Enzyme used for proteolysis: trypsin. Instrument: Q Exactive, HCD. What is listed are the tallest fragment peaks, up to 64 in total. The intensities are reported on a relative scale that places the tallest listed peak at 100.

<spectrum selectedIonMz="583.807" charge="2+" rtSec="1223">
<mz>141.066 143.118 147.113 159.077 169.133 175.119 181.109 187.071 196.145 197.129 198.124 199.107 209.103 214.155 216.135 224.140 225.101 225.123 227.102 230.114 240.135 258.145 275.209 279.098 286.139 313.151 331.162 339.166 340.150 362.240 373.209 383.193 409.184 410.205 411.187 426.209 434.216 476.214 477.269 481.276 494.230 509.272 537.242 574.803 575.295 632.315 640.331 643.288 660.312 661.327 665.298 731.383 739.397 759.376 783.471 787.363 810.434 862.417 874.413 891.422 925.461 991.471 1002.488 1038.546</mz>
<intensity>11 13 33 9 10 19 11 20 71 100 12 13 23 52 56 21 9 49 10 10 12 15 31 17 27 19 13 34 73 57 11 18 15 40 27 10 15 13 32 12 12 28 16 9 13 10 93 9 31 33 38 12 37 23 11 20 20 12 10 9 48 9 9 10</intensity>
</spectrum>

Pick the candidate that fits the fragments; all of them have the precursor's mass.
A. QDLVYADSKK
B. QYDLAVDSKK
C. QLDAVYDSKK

C = QLDAVYDSKK. b and y ions matched to peaks: 6 for A, 5 for B and 9 for C.

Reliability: almost certain
Peak annotations: 147.113 y1+ | 275.209 y2+ | 362.240 y3+ | 477.269 y4+ | 640.331 y5+ | 739.397 y6+ | 810.434 y7+ | 925.461 y8+ | 1038.546 y9+ | 224.140 b2-H2O+ | 225.123 b2-NH3+ | 339.166 b3-H2O+ | 340.150 b3-NH3+ | 410.205 b4-H2O+ | 411.187 b4-NH3+ | 509.272 b5-H2O+ | 787.363 b7-H2O+ | 1002.488 b9-H2O+ | 214.155 a2+ | 574.803 precursor-H2O++ | 575.295 precursor-NH3++ | 159.077 internal DA-CO | 187.071 internal DA | 198.124 internal SK-H2O | 216.135 internal SK | 279.098 internal YD | 286.139 internal DAV | 313.151 internal DSK-H2O | 331.162 internal DSK